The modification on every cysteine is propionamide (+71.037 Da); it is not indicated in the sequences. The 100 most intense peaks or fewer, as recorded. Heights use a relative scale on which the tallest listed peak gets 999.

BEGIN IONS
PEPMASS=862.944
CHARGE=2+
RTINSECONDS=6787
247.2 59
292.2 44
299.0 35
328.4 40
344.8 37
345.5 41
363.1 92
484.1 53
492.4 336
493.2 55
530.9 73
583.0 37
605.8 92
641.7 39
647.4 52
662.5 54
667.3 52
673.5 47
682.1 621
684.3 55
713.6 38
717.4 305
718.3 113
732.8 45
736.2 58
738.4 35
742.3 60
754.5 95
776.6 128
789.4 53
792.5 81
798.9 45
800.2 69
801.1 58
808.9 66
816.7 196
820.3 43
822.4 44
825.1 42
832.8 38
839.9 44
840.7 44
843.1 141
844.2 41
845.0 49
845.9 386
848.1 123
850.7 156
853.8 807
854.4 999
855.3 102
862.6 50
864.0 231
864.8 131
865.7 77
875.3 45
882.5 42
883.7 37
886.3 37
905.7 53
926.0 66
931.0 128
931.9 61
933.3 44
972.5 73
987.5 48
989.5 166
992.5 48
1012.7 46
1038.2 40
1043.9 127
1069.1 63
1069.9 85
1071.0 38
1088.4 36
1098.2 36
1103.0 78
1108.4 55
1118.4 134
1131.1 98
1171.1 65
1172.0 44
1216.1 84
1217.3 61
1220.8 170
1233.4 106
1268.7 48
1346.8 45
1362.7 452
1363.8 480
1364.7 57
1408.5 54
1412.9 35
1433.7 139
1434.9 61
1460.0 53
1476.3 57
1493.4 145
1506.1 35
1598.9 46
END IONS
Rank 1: QYAPFENVNGLFIGR
Probability: 0.99
Other possibilities: nothing close
Modified residues: none | Calculated monoisotopic mass: 1723.8682 Da | Bonds covered: 8 of 14 | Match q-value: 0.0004 | Taxon: Eubacterium maltosivorans
Fragment matches: 853.8 is p-H2O++, 682.1 is y12++, 1362.7 is y12, 492.4 is y4, 717.4 is y13++, 989.5 is y9, 1433.7 is y13, 1118.4 is y10, 776.6 is y7, 1233.4 is b11, 363.1 is b3, 972.5 is y9-NH3, 736.2 is b6, 493.2 is y4 isotope, 662.5 is y6, 875.3 is y8, 292.2 is b2

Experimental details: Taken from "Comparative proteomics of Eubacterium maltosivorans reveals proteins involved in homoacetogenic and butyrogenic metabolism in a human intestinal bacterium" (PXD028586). The sample derives from Eubacterium maltosivorans. Conditions of this sample: material: cells; time: late exponential phase. The peptides come from proteins digested with trypsin. These are CID spectra acquired on LTQ Orbitrap. Fragment tolerance: 0.5 m/z.